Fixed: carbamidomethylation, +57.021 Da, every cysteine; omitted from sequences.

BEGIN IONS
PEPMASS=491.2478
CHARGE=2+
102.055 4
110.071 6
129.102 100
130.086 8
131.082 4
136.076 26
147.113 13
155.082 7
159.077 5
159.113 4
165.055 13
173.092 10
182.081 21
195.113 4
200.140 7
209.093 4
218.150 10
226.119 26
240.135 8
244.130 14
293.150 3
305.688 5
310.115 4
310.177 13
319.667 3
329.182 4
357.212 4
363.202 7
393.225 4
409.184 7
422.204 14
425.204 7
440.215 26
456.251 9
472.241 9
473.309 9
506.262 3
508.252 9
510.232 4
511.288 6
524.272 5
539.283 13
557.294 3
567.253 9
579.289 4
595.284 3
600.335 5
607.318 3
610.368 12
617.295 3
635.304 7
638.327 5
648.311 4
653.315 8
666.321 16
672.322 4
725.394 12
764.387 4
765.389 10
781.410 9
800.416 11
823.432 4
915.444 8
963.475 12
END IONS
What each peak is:
182.081  y1
310.177  y2
425.204  y3
524.272  y4
653.315  y5
781.410  y6
329.182  b3
557.294  b5
672.322  b6
800.416  b7
293.150  y2-NH3
506.262  y4-H2O
635.304  y5-H2O
764.387  y6-NH3
440.215  b4-H2O
539.283  b5-H2O
102.055  a1
173.092  a2
357.212  KEV internal
472.241  KEVD internal
136.076  immonium Y
Proposed peptide: EAKEVDKY
Certainty: 99%
Modifications: none
Chemical formula: C43H68N10O16
Calculated monoisotopic mass: 980.4815 Da
Precursor error: -0.4 ppm
Intensity explained: 32%
Protein: Vitelline membrane outer layer protein 1 (CELE_Y57G11A.2, G5EBG1)
Protein positions: 210-217
Species: Caenorhabditis elegans
Observed mass: 980.481 Da
Residues whose order the peaks leave open: E1-A2

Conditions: The biological material was derived from Caenorhabditis elegans. Recorded for this sample: strain: syp-4::ha(ie29); gfp::cosa-1(meIs8); genotype: HA-tagged SYP-4, GFP-tagged COSA-1; material: meiotic nuclei from germline; time: young adult (48 hours after L1); medium: peptone-enriched nematode growth medium with E. coli OP50; treatment: bait: anti-HA antibody (SYP-4::HA); extract: anti-HA immunoprecipitation, in-gel digestion. Cleaved with chymotrypsin.